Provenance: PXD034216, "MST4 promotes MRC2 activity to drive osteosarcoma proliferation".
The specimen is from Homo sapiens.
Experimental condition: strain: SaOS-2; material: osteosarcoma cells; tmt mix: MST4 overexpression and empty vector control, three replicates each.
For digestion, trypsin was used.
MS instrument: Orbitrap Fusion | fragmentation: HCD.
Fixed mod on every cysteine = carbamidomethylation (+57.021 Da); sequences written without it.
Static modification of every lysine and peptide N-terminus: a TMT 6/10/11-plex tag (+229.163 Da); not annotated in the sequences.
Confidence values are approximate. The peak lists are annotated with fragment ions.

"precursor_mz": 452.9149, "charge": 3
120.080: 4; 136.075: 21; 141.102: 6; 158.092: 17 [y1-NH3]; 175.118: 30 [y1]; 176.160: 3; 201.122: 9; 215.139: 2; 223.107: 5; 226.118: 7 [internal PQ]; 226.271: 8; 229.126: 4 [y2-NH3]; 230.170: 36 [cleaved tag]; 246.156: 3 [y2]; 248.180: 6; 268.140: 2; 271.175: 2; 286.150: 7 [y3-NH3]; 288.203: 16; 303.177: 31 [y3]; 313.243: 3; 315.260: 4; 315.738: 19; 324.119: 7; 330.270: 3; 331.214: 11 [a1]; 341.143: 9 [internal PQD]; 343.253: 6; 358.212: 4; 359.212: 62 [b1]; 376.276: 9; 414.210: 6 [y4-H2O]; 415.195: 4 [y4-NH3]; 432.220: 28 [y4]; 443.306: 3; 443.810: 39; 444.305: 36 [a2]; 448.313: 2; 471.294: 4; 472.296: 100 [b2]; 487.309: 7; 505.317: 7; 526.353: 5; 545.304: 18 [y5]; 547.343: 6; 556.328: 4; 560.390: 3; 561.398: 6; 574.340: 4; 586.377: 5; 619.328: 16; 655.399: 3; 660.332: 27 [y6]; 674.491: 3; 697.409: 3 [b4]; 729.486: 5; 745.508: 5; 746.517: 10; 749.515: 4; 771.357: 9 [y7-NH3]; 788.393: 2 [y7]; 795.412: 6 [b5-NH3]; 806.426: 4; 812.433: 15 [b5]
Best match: ELPQDLEGAR
Match confidence: secure
Matched intensity: 62%
Bond coverage: 9 of 9
Source protein: Triple functional domain protein (TRIO, O75962)
Protein positions: 245-254
Protein's organism: Homo sapiens
Neutral mass: 1355.723 Da
Order not fixed by the main ion series: none